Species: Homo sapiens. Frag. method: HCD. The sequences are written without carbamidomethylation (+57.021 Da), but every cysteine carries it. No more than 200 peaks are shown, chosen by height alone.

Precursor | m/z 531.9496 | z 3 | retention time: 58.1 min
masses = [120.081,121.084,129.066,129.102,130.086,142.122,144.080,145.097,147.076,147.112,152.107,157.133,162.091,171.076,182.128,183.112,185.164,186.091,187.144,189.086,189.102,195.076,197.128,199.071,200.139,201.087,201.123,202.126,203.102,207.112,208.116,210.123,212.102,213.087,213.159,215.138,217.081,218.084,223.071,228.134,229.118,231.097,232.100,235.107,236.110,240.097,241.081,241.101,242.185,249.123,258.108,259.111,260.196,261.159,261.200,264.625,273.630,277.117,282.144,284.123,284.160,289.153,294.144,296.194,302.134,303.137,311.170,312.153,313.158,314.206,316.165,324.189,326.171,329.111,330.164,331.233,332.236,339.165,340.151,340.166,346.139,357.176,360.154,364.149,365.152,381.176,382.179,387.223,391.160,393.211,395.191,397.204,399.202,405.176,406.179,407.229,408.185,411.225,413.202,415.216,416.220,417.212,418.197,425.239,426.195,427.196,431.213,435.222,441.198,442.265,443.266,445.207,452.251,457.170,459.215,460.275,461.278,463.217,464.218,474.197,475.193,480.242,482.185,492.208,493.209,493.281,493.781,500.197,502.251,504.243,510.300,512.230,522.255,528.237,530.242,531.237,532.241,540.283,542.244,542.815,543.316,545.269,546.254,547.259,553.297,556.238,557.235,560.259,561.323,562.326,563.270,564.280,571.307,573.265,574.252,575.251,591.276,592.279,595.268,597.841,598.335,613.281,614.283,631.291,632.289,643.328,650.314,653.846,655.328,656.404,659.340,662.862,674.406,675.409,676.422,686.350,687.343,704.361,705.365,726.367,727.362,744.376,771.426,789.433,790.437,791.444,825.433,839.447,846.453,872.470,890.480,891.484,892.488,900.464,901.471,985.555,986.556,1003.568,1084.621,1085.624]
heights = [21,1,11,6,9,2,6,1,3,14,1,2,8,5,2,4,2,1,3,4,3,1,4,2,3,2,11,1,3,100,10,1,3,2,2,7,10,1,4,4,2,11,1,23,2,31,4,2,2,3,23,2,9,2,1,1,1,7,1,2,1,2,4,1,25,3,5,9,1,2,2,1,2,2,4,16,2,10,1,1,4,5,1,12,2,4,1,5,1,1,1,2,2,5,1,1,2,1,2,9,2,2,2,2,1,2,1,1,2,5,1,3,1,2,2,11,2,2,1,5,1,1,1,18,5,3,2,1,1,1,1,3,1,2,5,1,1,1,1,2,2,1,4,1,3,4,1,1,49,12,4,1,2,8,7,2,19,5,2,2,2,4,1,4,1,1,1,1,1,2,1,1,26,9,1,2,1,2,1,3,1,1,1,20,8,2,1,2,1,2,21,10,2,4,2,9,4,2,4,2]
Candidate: SFEQVLTDITEAIK
How sure: firm
Calculated mass: 1592.8298 Da
Error: -1.7 ppm
Cleavages seen: 12 of 13
Observed mass: 1592.827 Da
Order taken from the database: S1-F2
Ion assignments:
imm(F): 120.081
imm(F) iso1: 121.084
y1-H2O: 129.102
y1-NH3: 130.086
y1: 147.112
int VL-CO: 185.164
int LT-CO: 187.144
int TD-CO: 189.086
int LT-H2O: 197.128
int TD-H2O: 199.071
int QV-CO: 200.139
int EA: 201.087
int DI-CO: 201.123
int DI-CO iso1: 202.126
int TE-CO: 203.102
a2: 207.112
a2 iso1: 208.116
int TE-H2O: 213.087
int VL: 213.159
int LT: 215.138
int TD: 217.081
int TD iso1: 218.084
int QV: 228.134
int DI: 229.118
int TE: 231.097
int TE iso1: 232.100
b2: 235.107
b2 iso1: 236.110
int EQ-H2O: 240.097
int EQ-H2O iso1: 241.101
y2-H2O: 242.185
int FE-CO: 249.123
int EQ: 258.108
int EQ iso1: 259.111
y2: 260.196
y2 iso1: 261.200
int FE: 277.117
int TEA-H2O: 284.123
int TEA: 302.134
int TEA iso1: 303.137
int LTD-H2O: 312.153
int LTD-H2O iso1: 313.158
y3-NH3: 314.206
int LTD: 330.164
y3: 331.233
y3 iso1: 332.236
int EQV-H2O: 339.165
int EQV-H2O iso1: 340.166
b3-H2O: 346.139
int EQV: 357.176
b3: 364.149
b3 iso1: 365.152
int FEQ: 405.176
int FEQ iso1: 406.179
int ITEA: 415.216
int ITEA iso1: 416.220
int TDIT: 431.213
y4-H2O: 442.265
y4-H2O iso1: 443.266
y4: 460.275
y4 iso1: 461.278
b4-H2O: 474.197
b4: 492.208
b4 iso1: 493.209
y9-H2O²⁺: 493.281
y9-H2O²⁺ iso1: 493.781
int FEQV: 504.243
y10-H2O²⁺: 542.815
y5-H2O: 543.316
y5: 561.323
y5 iso1: 562.326
b5-H2O: 573.265
b5-NH3: 574.252
b5-NH3 iso1: 575.251
b5: 591.276
b5 iso1: 592.279
y6: 674.406
y6 iso1: 675.409
b6-H2O: 686.350
b6: 704.361
b6 iso1: 705.365
y7-H2O: 771.426
y7: 789.433
y7 iso1: 790.437
y7 iso2: 791.444
y8-H2O: 872.470
y8: 890.480
y8 iso1: 891.484
y8 iso2: 892.488
y9-H2O: 985.555
y9-H2O iso1: 986.556
y9: 1003.568
y10-H2O: 1084.621
y10-H2O iso1: 1085.624